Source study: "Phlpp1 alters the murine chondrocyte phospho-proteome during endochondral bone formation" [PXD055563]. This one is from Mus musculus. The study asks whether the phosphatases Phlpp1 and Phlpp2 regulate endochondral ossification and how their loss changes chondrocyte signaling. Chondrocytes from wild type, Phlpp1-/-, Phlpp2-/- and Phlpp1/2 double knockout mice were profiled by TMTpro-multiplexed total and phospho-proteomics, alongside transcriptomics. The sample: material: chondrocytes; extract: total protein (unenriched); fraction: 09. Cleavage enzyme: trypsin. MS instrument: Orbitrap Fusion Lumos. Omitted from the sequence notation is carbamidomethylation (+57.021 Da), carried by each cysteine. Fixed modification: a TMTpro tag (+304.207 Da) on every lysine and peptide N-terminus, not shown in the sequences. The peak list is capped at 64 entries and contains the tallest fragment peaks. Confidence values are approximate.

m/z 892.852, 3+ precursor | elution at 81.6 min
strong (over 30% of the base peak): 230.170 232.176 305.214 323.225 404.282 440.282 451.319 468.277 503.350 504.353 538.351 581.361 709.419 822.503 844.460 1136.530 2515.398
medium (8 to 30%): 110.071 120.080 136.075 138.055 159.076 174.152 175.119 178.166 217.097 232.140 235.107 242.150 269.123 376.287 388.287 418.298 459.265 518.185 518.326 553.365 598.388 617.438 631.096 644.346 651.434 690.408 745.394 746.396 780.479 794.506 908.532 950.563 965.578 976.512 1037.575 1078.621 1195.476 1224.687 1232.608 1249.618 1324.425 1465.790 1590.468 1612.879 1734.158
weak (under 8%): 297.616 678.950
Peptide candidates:
1. YLQLQQEKEQELSK (0.99)
Modifications: only the fixed ones
Theoretical neutral mass: 2675.5316 Da
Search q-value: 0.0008
Protein match: Golgi integral membrane protein 4 (Golim4, Q8BXA1)
Protein's organism: Mus musculus
Observed mass: 2675.534 Da
Order not fixed by the main ion series: E7-K8
Matched peaks: 451.319 = y1 | 538.351 = y2 | 651.434 = y3 | 780.479 = y4 | 908.532 = y5 | 1037.575 = y6 | 468.277 = b1 | 581.361 = b2 | 709.419 = b3 | 822.503 = b4 | 950.563 = b5 | 1078.621 = b6 | 440.282 = a1 | 553.365 = a2 | 794.506 = a4 | 690.408 = internal QEK | 136.075 = imm. Y | 305.214 = cleaved tag